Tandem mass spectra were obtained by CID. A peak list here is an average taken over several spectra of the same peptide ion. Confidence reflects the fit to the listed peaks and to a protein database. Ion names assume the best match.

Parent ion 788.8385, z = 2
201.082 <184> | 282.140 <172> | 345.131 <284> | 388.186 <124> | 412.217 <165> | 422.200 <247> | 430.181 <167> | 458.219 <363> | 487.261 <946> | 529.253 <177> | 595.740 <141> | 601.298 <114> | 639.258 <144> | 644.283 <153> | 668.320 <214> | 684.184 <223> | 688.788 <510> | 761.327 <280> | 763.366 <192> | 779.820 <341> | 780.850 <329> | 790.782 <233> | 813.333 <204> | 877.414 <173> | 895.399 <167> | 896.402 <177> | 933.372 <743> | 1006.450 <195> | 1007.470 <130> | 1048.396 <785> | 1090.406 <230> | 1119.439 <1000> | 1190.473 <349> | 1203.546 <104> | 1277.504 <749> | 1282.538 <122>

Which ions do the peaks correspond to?
487.26	y4
601.30	y5 +N
761.33	y6 +C(+57.02)
933.37	y8 +GD
1048.40	y9 +D
1119.44	y10 +A
1190.47	y11 +A
595.74	y11²⁺
1277.50	y12 +S
639.26	y12²⁺
688.79	y13²⁺ +V
201.08	b2 +EA
458.22	b5 +VSA
529.25	b6 +A
644.28	b7 +D
1090.41	b11
282.14	b3-H2O
779.82	prec-H2O²⁺
345.13	int. SAAD

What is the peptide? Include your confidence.
EAVSAADGDC(+57.02)NPWGK
Confidence: 99%
Close rivals: nothing close

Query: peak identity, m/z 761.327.
The ion observed at m/z 761.327 is y6. It represents the last 6 residues (CNPWGK), charge 1+.